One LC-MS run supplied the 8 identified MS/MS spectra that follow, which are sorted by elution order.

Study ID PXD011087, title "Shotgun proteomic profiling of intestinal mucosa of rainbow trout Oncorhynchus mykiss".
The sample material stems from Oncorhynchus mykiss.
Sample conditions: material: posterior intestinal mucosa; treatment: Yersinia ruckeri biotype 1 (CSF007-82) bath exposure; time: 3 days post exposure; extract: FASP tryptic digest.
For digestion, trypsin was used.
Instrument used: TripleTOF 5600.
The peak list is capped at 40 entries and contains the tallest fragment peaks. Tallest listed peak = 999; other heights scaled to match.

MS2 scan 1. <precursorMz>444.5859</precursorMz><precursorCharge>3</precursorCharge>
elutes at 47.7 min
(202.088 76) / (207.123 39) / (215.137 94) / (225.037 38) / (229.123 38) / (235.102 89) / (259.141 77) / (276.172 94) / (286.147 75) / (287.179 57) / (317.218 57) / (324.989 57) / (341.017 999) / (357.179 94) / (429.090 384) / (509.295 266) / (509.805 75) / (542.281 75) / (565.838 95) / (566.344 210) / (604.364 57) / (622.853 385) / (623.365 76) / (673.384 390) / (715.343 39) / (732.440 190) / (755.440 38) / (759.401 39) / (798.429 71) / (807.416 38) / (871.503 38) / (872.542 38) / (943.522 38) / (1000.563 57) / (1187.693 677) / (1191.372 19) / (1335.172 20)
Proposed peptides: {"SGGLERPFVLTR": 0.90}
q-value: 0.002 | Precursor neutral mass: 1330.736 Da
Assigned peaks: 259.141 y2-NH3, 357.179 internal GGLE, 509.295 y8++, 565.838 y9++, 622.853 y11++, 732.440 y6, 871.503 y7-NH3, 1000.563 y8-NH3, 1187.693 y10

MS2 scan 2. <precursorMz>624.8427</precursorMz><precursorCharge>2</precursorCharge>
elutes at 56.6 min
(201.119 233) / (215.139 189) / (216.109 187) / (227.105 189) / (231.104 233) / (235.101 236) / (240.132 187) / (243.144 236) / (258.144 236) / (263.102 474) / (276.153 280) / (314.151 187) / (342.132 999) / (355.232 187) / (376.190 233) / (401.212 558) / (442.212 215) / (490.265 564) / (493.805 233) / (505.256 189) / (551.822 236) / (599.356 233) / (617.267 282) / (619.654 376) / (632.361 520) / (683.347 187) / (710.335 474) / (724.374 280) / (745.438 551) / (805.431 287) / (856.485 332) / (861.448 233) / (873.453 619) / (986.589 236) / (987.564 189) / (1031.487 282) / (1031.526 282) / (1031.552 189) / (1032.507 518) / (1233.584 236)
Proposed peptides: {"FDLQLKDLEK": 0.98}
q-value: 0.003 | Precursor neutral mass: 1247.671 Da
Assigned peaks: 258.144 y2-H2O, 263.102 b2, 276.153 y2, 355.232 internal LQL, 376.190 b3, 493.805 y8++, 632.361 y5, 745.438 b6, 856.485 y7-NH3, 986.589 y8

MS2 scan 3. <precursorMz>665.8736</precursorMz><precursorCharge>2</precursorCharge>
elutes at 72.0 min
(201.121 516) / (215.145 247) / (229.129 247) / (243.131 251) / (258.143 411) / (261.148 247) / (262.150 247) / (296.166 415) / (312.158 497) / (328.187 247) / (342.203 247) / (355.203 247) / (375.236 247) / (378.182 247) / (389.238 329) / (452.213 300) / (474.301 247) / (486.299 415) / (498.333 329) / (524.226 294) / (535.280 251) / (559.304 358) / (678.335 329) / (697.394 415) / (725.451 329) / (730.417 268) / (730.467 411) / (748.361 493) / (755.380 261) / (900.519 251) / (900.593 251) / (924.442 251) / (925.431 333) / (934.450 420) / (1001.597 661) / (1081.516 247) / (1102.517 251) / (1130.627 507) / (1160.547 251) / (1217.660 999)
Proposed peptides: {"ISETGLIDILEK": 0.90}
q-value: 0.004 | Precursor neutral mass: 1329.733 Da
Assigned peaks: 201.121 b2, 258.143 y2-H2O, 312.158 b3-H2O, 342.203 internal LID, 389.238 y3, 1130.627 y10, 1217.660 y11

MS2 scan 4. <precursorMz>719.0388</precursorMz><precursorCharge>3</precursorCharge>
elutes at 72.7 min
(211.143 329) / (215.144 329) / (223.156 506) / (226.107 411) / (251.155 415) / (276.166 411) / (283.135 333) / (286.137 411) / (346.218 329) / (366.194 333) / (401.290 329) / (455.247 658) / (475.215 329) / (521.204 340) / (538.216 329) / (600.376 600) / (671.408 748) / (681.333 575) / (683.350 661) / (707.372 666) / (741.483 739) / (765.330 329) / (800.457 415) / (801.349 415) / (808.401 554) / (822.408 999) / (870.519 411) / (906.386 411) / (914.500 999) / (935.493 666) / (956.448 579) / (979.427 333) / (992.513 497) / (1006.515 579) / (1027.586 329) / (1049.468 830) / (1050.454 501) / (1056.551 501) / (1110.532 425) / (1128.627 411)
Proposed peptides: {"HILGFDTGDATLNEAAQILR": 0.99}
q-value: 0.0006 | Precursor neutral mass: 2154.095 Da
Assigned peaks: 223.156 a2, 251.155 b2, 346.218 b3-H2O, 401.290 y3, 600.376 y5, 671.408 y6, 683.350 b6, 800.457 y7, 914.500 y8, 956.448 b9, 1027.586 y9, 1110.532 b11-H2O, 1128.627 y10

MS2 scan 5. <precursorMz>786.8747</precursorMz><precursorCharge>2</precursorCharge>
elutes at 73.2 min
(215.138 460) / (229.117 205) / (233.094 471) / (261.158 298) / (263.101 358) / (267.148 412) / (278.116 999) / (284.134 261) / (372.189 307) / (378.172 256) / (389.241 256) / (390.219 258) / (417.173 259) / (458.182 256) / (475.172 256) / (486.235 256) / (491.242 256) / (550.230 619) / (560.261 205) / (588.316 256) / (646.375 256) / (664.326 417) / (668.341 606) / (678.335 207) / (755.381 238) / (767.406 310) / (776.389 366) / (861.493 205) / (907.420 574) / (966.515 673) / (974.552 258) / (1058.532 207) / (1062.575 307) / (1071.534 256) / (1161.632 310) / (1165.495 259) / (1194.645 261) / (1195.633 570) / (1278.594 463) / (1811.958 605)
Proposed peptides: {"FFIEEMIIDQC[Carbamidomethyl]K": 0.90}
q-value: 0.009 | Precursor neutral mass: 1571.735 Da
Assigned peaks: 267.148 a2, 390.219 b3-H2O, 550.230 y4, 776.389 y6, 907.420 y7, 1278.594 y10

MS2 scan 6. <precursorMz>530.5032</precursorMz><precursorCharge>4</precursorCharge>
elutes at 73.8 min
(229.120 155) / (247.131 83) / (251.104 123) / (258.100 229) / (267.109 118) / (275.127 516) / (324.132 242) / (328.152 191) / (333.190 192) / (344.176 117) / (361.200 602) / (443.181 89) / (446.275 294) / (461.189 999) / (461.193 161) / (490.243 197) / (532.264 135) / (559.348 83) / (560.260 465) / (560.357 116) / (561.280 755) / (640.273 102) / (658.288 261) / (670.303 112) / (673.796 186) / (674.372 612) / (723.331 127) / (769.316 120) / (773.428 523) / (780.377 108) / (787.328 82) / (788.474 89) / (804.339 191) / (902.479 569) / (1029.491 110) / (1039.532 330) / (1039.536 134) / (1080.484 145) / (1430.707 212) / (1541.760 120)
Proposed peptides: {"HHADVEDYIHEVIAEWR": 0.99}
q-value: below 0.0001 | Precursor neutral mass: 2117.984 Da
Assigned peaks: 229.120 internal VE, 247.131 a2, 267.109 internal HE, 275.127 b2, 324.132 internal HAD, 328.152 b3-H2O, 344.176 y2-NH3, 361.200 y2, 443.181 b4-H2O, 461.189 b4, 490.243 y3, 532.264 a5, 560.260 b5, 561.280 y4, 673.796 b11++, 674.372 y5, 723.331 b12++, 773.428 y6, 780.377 y12++, 804.339 b7, 902.479 y7, 1039.532 y8, 1080.484 b9, 1430.707 y11, 1541.760 y12-H2O

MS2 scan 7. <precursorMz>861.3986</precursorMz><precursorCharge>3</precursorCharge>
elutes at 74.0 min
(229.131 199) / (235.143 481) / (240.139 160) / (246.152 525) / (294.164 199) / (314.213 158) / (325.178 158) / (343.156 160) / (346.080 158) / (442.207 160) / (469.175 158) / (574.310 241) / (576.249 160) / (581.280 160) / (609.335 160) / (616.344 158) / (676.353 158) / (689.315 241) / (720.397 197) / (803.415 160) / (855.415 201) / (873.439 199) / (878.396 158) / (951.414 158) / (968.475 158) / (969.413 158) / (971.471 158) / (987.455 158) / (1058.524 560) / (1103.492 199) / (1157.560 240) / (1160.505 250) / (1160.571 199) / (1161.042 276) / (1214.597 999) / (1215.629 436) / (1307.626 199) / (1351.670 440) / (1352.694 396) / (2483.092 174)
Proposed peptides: {"VYDDDFFESLHGVANALDNVDAR": 0.90}
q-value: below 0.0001 | Precursor neutral mass: 2581.174 Da
Assigned peaks: 229.131 y2-NH3, 235.143 a2, 246.152 y2, 343.156 internal LDN, 676.353 y13++, 689.315 y6, 855.415 y8-H2O, 873.439 y8, 1058.524 y10, 1157.560 y11, 1160.505 y21++, 1214.597 y12, 1351.670 y13, 2483.092 y22

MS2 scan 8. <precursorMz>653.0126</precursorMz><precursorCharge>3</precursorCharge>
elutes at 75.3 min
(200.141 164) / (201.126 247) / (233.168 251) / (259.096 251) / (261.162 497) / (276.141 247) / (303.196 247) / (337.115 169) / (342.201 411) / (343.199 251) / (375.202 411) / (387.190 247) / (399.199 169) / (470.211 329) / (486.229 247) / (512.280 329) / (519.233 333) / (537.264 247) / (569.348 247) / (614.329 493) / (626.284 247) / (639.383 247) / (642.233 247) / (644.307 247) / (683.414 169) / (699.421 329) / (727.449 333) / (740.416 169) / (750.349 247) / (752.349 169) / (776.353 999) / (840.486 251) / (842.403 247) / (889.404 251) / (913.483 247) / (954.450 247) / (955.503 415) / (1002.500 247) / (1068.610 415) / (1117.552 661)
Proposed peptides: {"KSPMGIILDLLDQQEEK": 0.85, "other": 0.15}
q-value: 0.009 | Precursor neutral mass: 1956.016 Da
Assigned peaks: 342.201 internal ILD, 387.190 y3-H2O, 614.329 b6, 776.353 y6, 840.486 b8, 1002.500 y8, 1068.610 b10, 1117.552 y9